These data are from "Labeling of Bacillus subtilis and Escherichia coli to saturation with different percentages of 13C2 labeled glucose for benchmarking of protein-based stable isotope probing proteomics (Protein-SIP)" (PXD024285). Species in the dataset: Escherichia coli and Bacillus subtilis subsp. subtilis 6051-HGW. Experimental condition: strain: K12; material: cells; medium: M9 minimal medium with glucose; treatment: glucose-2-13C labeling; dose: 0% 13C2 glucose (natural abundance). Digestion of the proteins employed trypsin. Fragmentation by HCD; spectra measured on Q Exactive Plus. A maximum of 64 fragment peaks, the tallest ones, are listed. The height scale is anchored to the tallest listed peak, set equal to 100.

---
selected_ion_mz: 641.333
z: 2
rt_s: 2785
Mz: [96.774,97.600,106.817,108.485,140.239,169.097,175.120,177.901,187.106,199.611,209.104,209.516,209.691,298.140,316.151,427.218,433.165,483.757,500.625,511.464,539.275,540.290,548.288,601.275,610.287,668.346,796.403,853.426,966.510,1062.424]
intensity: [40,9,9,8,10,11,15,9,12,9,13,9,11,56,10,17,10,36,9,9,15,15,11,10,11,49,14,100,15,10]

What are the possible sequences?
VSELGQGAHVER (0.99)

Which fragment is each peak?
b(2)-H2O+	169.097
y(1)+	175.120
b(2)+	187.106
int AH	209.104
b(3)-H2O+	298.140
b(3)+	316.151
y(8)++	427.218
y(9)++	483.757
y(10)-H2O++	539.275
y(4)+	540.290
y(10)++	548.288
y(6)+	668.346
y(7)+	796.403
y(8)+	853.426
y(9)+	966.510

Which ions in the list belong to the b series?
b2 and b3.